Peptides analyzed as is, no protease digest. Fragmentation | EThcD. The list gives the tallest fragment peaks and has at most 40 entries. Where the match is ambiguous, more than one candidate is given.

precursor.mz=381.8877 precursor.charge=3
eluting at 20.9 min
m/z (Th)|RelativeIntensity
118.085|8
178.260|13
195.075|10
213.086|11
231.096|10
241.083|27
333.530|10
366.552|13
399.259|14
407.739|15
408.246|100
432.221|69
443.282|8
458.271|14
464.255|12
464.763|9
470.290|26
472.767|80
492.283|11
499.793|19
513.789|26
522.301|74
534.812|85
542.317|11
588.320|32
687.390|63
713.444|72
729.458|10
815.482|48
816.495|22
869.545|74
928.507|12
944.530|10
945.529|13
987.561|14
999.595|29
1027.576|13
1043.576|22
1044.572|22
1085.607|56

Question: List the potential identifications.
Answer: EERRVKEVV
Estimated confidence: 99%

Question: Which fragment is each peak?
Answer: c6++ (408.246), c7++ (472.767), z7 (869.545), c8++ (522.301), z6 (713.444), c3 (432.221), c5 (687.390), c6 (815.482), c4 (588.320), z8+H (999.595), b2-H2O (241.083), b8++ (513.789), z8++ (499.793), z4 (458.271), b7++ (464.255), y6 (729.458), c7 (944.530), a2 (231.096), y7++ (443.282), y1 (118.085)

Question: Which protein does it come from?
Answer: Heat shock protein HSP 90-beta (HSP90AB1, P08238), residues 194 to 202 (shared; other genes: 1).

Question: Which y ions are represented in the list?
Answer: y1, y6 and y7.